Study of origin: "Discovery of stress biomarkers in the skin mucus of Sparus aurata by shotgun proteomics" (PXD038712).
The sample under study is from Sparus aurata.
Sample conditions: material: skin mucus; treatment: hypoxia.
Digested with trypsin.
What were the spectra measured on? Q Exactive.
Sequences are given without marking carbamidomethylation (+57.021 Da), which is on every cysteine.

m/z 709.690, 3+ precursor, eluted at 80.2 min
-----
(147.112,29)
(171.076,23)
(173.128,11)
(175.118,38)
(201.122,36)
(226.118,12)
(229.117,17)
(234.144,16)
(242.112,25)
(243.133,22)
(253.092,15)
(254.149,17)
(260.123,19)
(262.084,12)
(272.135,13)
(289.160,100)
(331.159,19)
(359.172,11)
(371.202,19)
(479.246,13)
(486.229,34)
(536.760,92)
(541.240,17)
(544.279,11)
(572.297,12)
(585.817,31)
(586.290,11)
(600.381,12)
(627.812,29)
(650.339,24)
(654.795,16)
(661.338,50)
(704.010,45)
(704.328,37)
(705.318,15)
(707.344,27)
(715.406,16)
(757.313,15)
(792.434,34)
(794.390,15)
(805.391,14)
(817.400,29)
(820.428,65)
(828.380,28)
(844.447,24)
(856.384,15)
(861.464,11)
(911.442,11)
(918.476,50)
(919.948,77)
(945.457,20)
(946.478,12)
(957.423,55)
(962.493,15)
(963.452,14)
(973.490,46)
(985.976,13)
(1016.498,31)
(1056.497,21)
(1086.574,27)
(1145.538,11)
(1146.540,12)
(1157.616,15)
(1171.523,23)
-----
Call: RVDDLNDEIRQLQQDNR
Probability: 0.90
PTMs: none
Elemental formula: C85H143N31O33
Cleavages seen: 7 of 16
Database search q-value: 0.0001
Protein: Structural maintenance of chromosomes protein (SMC3, A0A671VZ42)
Neutral mass: 2126.048 Da
Order not fixed by the main ion series: V2-D3, L5-D7, I9-D15
Assigned peaks: {"y1": 175.118, "y2-NH3": 272.135, "y2": 289.160, "b3": 371.202, "b4": 486.229, "y9^2+": 585.817, "y14^3+": 586.290, "y10^2+": 650.339, "precursor-NH3^3+": 704.010, "b7": 828.380, "b15-NH3^2+": 911.442, "b15^2+": 919.948, "b8": 957.423, "y16^2+": 985.976}